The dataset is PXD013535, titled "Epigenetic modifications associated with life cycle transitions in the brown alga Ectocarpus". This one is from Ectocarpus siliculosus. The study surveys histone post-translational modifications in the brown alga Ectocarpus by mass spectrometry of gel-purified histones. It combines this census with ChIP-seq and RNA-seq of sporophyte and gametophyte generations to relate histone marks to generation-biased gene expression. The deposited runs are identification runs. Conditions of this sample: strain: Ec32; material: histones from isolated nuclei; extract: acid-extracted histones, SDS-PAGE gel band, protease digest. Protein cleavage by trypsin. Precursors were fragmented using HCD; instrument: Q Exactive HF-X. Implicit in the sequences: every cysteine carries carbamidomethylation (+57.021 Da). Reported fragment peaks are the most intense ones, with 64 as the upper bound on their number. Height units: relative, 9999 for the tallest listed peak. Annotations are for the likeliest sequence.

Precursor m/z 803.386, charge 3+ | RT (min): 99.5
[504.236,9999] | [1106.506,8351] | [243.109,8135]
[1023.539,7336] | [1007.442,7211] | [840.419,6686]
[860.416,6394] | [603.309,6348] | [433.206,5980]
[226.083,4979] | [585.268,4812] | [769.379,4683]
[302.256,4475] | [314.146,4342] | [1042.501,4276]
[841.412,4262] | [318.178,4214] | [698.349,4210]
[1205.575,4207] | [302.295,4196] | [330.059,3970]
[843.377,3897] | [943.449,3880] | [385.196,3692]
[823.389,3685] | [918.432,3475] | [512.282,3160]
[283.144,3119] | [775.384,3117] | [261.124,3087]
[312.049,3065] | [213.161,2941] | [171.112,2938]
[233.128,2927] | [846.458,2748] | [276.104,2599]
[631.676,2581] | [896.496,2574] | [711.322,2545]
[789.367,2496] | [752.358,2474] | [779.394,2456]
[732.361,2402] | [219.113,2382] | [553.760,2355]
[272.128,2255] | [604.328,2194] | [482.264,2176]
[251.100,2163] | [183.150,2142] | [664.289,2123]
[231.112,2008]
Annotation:
  318.178 y3 +GNK
  433.206 y4 +D
  504.236 y5 +A
  603.309 y6 +V
  732.361 y7 +E
  860.416 y8 +Q
  1007.442 y9 +M[+15.9949]
  1106.506 y10 +V
  553.760 y10²⁺
  1205.575 y11 +V
  711.322 y13²⁺ +TD
  243.109 b2 +NQ
  314.146 b3 +A
  585.268 b6 +EAA
  698.349 b7 +L
  769.379 b8 +A
  840.419 b9 +A
  843.377 y8-NH3
  943.449 y9-CH4SO
  226.083 b2-NH3
  752.358 b8-NH3
  823.389 b9-NH3
  171.112 internal VA
  219.113 internal AF
First choice: NQAEAALAAFTDVVM[+15.9949]QEVADGNK
Probability correct: 99%
Modifications: oxidation on M15 | Molecular formula: C101H162N28O38S | Monoisotopic mass: 2407.1326 Da | Matched intensity: 57% | Bonds covered: 16 of 22 | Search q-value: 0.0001 | Protein match: DNA-binding protein HU (Esi_0076_0101, D8LST5) | Position in protein: 85-107 | Precursor neutral mass: 2407.136 Da